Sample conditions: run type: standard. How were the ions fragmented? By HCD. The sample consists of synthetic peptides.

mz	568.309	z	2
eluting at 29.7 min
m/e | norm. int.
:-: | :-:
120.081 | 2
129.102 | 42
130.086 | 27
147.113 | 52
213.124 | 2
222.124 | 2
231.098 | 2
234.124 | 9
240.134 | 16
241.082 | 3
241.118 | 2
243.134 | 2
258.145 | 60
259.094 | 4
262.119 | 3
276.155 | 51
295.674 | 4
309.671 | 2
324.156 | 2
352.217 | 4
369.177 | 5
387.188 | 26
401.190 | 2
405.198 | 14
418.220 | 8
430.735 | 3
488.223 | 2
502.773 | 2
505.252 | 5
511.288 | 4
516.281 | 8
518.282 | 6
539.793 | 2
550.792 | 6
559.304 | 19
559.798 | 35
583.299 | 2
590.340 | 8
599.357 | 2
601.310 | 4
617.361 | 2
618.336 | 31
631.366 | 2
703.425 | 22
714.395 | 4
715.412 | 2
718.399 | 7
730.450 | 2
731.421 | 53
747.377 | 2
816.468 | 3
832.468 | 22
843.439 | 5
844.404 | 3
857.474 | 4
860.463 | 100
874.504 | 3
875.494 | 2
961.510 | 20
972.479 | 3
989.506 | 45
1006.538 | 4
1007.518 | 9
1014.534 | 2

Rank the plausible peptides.
NFRSLIEEK
P(correct): 99%

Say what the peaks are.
{"120.08": "imm. F", "129.10": "y1-H2O", "130.09": "y1-NH3", "147.11": "y1", "231.10": "int(EE-CO)", "234.12": "a2", "241.08": "int(EE-H2O)", "243.13": "int(IE)", "258.15": "y2-H2O", "259.09": "int(EE)", "262.12": "b2", "276.16": "y2", "309.67": "b5++", "387.19": "y3-H2O", "401.19": "b3-NH3", "405.20": "y3", "418.22": "b3", "430.74": "b7++", "488.22": "b4-NH3", "502.77": "y8-NH3++", "505.25": "b4", "511.29": "y8++", "518.28": "y4", "559.30": "precursor-H2O++", "559.80": "precursor-NH3++", "590.34": "a5", "601.31": "b5-NH3", "618.34": "b5", "631.37": "y5", "703.43": "a6", "714.40": "b6-NH3", "718.40": "y6", "731.42": "b6", "832.47": "a7", "843.44": "b7-NH3", "857.47": "y7-NH3", "860.46": "b7", "874.50": "y7", "961.51": "a8", "972.48": "b8-NH3", "989.51": "b8"}

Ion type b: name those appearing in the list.
b2, b3, b4, b5, b6, b7 and b8.